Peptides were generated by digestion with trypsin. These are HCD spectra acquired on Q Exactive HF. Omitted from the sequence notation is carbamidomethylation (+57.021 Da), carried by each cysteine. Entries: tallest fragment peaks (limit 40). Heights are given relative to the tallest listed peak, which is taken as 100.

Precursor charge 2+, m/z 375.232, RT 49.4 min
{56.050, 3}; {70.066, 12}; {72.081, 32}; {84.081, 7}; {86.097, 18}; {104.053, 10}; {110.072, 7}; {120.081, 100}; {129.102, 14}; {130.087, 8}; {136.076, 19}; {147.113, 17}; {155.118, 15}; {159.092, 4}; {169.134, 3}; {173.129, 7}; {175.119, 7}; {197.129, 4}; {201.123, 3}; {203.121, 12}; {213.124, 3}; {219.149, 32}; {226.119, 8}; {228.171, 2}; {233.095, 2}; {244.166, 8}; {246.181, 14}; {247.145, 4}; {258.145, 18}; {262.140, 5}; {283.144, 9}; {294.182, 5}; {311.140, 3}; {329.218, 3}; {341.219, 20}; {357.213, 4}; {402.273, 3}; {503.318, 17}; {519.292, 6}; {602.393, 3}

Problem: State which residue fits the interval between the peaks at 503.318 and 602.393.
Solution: For a gap of 99.075, the match is valine (V), with residue mass 99.068.

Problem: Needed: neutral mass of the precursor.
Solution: The m/z less the proton mass (1.00728), all multiplied by 2, is 748.449 Da.

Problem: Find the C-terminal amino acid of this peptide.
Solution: Lysine, K.

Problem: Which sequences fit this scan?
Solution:
#1 FVTGVVK (99%)

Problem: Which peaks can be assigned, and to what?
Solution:
147.113  y1
246.181  y2
402.273  y4
503.318  y5
602.393  y6
247.145  b2
129.102  y1-H2O
130.087  y1-NH3
228.171  y2-H2O
219.149  a2
173.129  int VT-CO
201.123  int VT
258.145  int VTG
357.213  int VTGV
72.081  Imm-V
84.081  Imm-K-NH3
120.081  Imm-F